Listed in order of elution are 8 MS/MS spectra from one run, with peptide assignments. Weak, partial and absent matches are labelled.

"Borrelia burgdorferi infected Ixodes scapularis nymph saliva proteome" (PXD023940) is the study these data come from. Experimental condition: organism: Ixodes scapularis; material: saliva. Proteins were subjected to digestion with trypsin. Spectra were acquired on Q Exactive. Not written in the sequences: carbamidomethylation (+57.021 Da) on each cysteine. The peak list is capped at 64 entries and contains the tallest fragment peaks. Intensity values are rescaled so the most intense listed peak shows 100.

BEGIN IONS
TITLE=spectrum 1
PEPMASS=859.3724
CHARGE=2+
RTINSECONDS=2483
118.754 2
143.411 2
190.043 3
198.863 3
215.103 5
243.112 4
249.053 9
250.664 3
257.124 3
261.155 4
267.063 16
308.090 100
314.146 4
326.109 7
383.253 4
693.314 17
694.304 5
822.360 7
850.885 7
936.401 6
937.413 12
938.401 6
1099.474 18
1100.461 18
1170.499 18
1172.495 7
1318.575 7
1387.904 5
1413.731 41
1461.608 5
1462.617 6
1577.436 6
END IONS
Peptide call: AGQGSFAYNQ(deam)GSSSNNK (confidence 45%); or AGQGSFAYNQGSSSN(deam)NK (confidence 45%)
The site of the modification is ambiguous.
Assigned peaks, assuming the first: y2 at 261.155, y7 at 693.314, y8 at 822.360, y9 at 936.401, y11 at 1170.499, b3 at 257.124, b4 at 314.146

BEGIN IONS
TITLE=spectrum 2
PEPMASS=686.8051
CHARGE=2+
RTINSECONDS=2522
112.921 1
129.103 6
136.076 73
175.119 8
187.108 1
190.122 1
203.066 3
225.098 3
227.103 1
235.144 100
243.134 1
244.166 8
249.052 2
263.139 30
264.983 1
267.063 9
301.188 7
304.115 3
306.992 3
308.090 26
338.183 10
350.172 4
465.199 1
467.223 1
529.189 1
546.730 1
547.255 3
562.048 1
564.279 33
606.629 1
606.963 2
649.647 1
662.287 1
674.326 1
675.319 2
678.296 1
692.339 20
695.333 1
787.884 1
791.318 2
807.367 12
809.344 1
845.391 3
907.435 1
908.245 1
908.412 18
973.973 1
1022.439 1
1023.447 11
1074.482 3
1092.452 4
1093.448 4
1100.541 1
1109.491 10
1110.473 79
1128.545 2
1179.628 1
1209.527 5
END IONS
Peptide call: YVSDTN(deam)QPEYR (confidence 99%)
Mods: deamidation on N6
Assigned peaks: y1 at 175.119, y2 at 338.183, y3 at 467.223, y4 at 564.279, y5 at 692.339, y6 at 807.367, y7 at 908.412, y8 at 1023.447, y9 at 1110.473, b2 at 263.139, b3 at 350.172, b4 at 465.199, y4-NH3 at 547.255, y5-H2O at 674.326, y9-H2O at 1092.452, y9-NH3 at 1093.448, y9-H2O^2 at 546.730, b7-H2O at 791.318, a2 at 235.144, precursor-NH3^2 at 678.296, internal VS at 187.108, internal SD at 203.066, internal PE at 227.103, internal SDT at 304.115, imm Y at 136.076

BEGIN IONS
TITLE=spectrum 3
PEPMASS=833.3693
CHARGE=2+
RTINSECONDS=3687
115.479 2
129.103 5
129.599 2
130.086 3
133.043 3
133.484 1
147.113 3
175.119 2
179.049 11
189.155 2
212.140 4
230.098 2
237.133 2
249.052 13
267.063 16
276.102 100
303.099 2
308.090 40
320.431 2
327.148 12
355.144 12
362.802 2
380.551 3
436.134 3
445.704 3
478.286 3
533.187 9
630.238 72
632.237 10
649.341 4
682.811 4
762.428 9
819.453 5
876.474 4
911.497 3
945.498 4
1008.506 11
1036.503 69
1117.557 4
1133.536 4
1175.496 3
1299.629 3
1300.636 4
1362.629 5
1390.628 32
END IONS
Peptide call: GLLHGGGGIGGCPPCPC (confidence 99%)
Mods: only the fixed ones
Assigned peaks: y1 at 179.049, y2 at 276.102, y3 at 436.134, y4 at 533.187, y5 at 630.238, b8 at 649.341, b9 at 762.428, b10 at 819.453, b11 at 876.474, b12 at 1036.503, b15 at 1390.628, a12 at 1008.506, internal CPP at 355.144, imm C(cam) at 133.043

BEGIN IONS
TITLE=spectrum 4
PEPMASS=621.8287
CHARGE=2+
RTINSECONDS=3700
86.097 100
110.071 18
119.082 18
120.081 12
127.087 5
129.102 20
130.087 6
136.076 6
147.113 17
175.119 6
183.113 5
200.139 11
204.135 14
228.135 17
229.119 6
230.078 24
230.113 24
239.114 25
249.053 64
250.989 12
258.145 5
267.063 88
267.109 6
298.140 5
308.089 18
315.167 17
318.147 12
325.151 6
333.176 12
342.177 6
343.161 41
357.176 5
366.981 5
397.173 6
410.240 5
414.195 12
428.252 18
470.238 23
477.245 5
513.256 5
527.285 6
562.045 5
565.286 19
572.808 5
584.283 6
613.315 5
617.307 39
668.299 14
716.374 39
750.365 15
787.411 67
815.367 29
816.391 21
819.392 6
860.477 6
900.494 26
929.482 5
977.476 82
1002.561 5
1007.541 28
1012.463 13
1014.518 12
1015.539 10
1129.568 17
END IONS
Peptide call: LNN(deam)LAVFHEGK (confidence 85%); or LN(deam)NLAVFHEGK (confidence 15%)
The site of the modification is ambiguous.
Mods: deamidation on N3
Assigned peaks, assuming the first: y1 at 147.113, y2 at 204.135, y3 at 333.176, y4 at 470.238, y5 at 617.307, y6 at 716.374, y7 at 787.411, y8 at 900.494, y10 at 1129.568, y10^2 at 565.286, b2 at 228.135, b3 at 343.161, b5 at 527.285, y1-H2O at 129.102, y1-NH3 at 130.087, b3-H2O at 325.151, a2 at 200.139, a3 at 315.167, precursor-NH3^2 at 613.315, internal N(deam)L at 229.119, internal NN(deam) at 230.078, internal HE-CO at 239.114, internal HE at 267.109, imm L/I at 86.097, imm H at 110.071, imm F at 120.081

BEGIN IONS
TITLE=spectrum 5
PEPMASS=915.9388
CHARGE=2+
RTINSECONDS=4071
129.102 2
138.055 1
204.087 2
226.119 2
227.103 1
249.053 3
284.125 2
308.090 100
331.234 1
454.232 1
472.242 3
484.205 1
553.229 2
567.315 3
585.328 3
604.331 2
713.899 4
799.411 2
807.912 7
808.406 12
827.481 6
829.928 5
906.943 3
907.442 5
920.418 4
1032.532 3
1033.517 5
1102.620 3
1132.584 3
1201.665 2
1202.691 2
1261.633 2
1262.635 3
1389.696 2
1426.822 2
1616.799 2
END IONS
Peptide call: QSPEGAEVLNSN(deam)ANLMR (confidence 50%); or QSPEGAEVLN(deam)SNANLMR (confidence 35%)
The site of the modification is ambiguous.
Assigned peaks, assuming the first: y5 at 604.331, y9 at 1033.517, y10 at 1132.584, y11 at 1261.633, y13 at 1389.696, y15^2 at 808.406, b6-NH3 at 553.229, precursor-H2O^2 at 906.943, precursor-NH3^2 at 907.442, y11+i at 1262.635

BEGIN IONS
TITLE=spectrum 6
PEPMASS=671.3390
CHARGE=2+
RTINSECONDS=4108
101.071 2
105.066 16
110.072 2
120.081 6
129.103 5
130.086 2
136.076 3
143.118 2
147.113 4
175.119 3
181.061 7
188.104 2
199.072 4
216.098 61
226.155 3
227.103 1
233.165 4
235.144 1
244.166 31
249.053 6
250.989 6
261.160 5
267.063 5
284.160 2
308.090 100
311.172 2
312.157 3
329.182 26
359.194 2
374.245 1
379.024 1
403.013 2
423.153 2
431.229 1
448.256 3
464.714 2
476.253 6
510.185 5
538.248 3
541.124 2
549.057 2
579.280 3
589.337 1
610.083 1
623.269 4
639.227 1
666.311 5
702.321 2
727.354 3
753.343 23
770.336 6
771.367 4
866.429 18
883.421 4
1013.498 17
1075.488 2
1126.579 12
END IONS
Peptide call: SQLFISSGYDPK (confidence 75%)
Assigned peaks: y1 at 147.113, y2 at 244.166, y3 at 359.194, y5 at 579.280, y6 at 666.311, y7 at 753.343, y8 at 866.429, y9 at 1013.498, y10 at 1126.579, b2 at 216.098, b3 at 329.182, b4 at 476.253, b5 at 589.337, y1-H2O at 129.103, y1-NH3 at 130.086, y2-H2O at 226.155, b2-NH3 at 199.072, b3-H2O at 311.172, b3-NH3 at 312.157, a2 at 188.104, a4 at 448.256, internal LF-CO at 233.165, internal LF at 261.160, internal LFI at 374.245, internal SGYD at 423.153, imm Q at 101.071, imm F at 120.081, imm Y at 136.076

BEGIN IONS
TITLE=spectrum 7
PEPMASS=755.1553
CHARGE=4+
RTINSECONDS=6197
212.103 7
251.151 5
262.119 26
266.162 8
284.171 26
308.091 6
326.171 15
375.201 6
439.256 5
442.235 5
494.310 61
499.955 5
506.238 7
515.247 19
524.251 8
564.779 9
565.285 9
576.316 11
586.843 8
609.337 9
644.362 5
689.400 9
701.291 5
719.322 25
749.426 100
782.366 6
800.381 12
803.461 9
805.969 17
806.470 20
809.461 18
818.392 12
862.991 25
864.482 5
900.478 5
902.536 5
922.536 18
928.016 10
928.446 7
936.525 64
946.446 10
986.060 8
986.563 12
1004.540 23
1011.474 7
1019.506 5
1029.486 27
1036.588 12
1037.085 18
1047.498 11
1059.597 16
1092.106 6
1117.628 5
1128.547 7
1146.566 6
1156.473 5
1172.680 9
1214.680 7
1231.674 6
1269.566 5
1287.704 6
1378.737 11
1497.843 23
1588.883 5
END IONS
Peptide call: TSLGTGSDVQTVFNLPIDLHLTVDPIHK (confidence 75%)
Assigned peaks: y2 at 284.171, y4 at 494.310, y5 at 609.337, y7 at 809.461, y8 at 922.536, y9 at 1059.597, y10 at 1172.680, y10^2 at 586.843, y11 at 1287.704, y11^2 at 644.362, y13 at 1497.843, y13^2 at 749.426, y13^3 at 499.955, y14^2 at 805.969, y15^2 at 862.991, y16^2 at 936.525, y17^2 at 986.060, y18^2 at 1036.588, b8 at 719.322, b9 at 818.392, b10 at 946.446, b11 at 1047.498, b12 at 1146.566, y2-H2O at 266.162, y16-NH3^2 at 928.016, y19-NH3^2 at 1092.106, b5-H2O at 442.235, b9-H2O at 800.381, b10-H2O at 928.446, b11-H2O at 1029.486, b12-H2O at 1128.547, a11 at 1019.506, internal LH at 251.151, internal FN at 262.119, internal PID at 326.171, internal FNL at 375.201, internal LPID at 439.256, internal PIDLH at 576.316, internal PIDLHL at 689.400, y14^2+i at 806.470, y17^2+i at 986.563, y18^2+i at 1037.085

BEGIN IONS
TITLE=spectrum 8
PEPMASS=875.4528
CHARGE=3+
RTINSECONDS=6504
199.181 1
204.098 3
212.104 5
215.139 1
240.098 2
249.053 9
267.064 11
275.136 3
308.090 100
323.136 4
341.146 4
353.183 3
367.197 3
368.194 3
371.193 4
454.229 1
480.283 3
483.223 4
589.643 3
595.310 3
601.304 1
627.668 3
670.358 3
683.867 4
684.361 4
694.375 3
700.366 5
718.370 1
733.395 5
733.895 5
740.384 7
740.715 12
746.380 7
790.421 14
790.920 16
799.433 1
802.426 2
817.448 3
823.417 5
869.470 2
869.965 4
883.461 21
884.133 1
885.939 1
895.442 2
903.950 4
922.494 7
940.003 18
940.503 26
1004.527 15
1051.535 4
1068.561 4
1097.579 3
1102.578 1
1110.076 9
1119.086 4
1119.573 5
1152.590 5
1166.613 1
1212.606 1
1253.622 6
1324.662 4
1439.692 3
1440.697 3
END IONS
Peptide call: ELQFTVVPAAQDATTEVEVDLGYK selected as M+1 (confidence 90%)
Mods: none
Assigned peaks: y3 at 367.197, y4 at 480.283, y5 at 595.310, y6 at 694.375, y7 at 823.417, y8 at 922.494, y9 at 1051.535, y10 at 1152.590, y11 at 1253.622, y12 at 1324.662, y13 at 1439.692, y17^2 at 903.950, b3 at 371.193, b6 at 718.370, b7 at 817.448, y17-NH3^2 at 895.442, b3-H2O at 353.183, b5-H2O at 601.304, b6-H2O at 700.366, b7-H2O at 799.433, b11-H2O at 1166.613, a2 at 215.139, y13+i at 1440.697